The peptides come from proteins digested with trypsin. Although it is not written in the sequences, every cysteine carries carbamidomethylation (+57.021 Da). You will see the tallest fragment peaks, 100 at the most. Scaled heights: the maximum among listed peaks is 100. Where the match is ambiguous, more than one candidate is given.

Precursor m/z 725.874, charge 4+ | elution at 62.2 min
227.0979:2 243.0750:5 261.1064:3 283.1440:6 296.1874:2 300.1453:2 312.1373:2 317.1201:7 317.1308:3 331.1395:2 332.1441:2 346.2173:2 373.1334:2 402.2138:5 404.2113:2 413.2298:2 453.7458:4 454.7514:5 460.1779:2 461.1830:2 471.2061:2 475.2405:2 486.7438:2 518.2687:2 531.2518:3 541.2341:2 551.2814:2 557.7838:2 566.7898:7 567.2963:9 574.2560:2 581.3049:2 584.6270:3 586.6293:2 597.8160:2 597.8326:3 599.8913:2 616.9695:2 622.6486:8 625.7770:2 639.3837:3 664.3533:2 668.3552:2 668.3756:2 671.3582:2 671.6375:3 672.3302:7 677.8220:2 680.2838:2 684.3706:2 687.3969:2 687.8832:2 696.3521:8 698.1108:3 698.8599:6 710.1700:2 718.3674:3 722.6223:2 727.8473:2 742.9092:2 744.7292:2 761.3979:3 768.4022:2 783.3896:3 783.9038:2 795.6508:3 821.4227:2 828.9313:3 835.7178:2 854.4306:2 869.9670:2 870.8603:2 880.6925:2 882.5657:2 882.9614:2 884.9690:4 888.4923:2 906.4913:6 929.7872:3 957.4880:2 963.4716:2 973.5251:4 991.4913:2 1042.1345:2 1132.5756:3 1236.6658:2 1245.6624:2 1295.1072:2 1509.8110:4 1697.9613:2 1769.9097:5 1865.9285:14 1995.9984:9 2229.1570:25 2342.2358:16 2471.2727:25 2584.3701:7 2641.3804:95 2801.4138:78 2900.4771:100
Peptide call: VCGIELPEGLKESDKLPEPIYTPSTK 0.99
Mods: only the fixed ones
Chemical formula: C129H210N30O43S
Explained intensity: 70%
Bonds covered: 14 of 25
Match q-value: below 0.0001
Observed mass: 2899.467 Da
Order taken from the database: P7-E8, L10-D14, P19-I20, Y21-K26
Fragment ions: 317.1308 b3, 331.1395 CGI internal, 453.7458 y8++, 518.2687 y9++, 541.2341 b5-H2O, 557.7838 y10-H2O++, 566.7898 y10++, 567.2963 y10++ iso1, 622.6486 b17+++, 668.3552 y18+++, 672.3302 b6, 687.3969 y12++, 696.3521 y6, 884.9690 b16++, 888.4923 y8-H2O, 906.4913 y8, 973.5251 y17++, 1132.5756 y10, 1245.6624 y11, 1865.9285 b17, 2229.1570 y20, 2342.2358 y21, 2471.2727 y22, 2584.3701 y23, 2641.3804 y24, 2801.4138 y25, 2900.4771 p